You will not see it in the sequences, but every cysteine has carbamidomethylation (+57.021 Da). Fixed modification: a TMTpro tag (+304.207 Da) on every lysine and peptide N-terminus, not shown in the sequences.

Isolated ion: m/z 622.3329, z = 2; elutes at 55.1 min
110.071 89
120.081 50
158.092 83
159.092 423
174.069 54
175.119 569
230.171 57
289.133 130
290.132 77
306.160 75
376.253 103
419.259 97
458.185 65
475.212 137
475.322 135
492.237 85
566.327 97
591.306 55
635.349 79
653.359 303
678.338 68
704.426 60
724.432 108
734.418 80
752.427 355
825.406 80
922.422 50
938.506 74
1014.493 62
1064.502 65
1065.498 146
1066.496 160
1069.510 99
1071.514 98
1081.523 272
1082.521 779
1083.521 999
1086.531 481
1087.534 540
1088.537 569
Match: NFSVWMR - 99%
Mods: only the fixed ones
Calculated mass: 1242.6504 Da
Precursor mass error: +0.7 ppm
Explained intensity: 37%
Bond coverage: 6 of 6
Measured neutral mass: 1242.651 Da
Order not shown by the fragments: none
Annotated peaks:
175.119  y1
159.092  W immonium
752.427  b4
653.359  b3
475.212  y3-NH3
289.133  y2-NH3
724.432  a4
566.327  b2
419.259  b1
492.237  y3
158.092  y1-NH3
734.418  b4-H2O
825.406  y6
635.349  b3-H2O
306.160  y2
938.506  b5
678.338  y5
591.306  y4
120.081  F immonium

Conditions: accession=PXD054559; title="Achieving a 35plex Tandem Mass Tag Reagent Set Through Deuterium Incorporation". The sample derives from Homo sapiens. The sample: material: cells. Protease used: trypsin. The data were collected using HCD fragmentation.